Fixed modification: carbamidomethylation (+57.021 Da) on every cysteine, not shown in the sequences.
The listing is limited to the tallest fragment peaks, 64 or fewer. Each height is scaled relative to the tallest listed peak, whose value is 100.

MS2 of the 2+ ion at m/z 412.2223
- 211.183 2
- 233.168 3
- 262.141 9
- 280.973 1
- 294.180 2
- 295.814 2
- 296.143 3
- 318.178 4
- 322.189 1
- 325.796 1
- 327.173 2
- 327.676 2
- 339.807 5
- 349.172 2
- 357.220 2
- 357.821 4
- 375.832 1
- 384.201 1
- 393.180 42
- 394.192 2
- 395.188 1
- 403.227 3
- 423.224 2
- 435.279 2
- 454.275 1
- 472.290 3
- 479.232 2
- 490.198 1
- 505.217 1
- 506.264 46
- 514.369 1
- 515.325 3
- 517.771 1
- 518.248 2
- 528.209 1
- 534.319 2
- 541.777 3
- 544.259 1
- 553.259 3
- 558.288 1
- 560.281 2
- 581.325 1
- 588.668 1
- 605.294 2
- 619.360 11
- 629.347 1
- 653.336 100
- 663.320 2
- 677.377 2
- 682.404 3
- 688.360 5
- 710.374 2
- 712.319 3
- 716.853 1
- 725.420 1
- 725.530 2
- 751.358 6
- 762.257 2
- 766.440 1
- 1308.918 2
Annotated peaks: 262.141 -> y2+, 393.180 -> y3+, 506.264 -> y4+, 653.336 -> y5+, 327.173 -> y5++, 318.178 -> b3+
Call: GLFIMDK (favoured, 80%)

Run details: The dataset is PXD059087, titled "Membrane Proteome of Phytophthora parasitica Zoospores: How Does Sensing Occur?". The sample was obtained from Phytophthora nicotianae. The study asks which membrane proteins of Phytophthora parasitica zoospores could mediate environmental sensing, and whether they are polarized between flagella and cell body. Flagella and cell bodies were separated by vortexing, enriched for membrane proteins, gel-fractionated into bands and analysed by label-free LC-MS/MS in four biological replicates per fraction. The sample: material: zoospore flagella membrane fraction; time: zoospore stage; medium: V8 liquid medium, then 2% water agar for 7 days, zoospores released in water; extract: membrane-enriched (Mem-PER), SDS-PAGE gel band in-gel tryptic digest. Protein digestion was performed with trypsin. The instrument in this experiment was timsTOF Pro.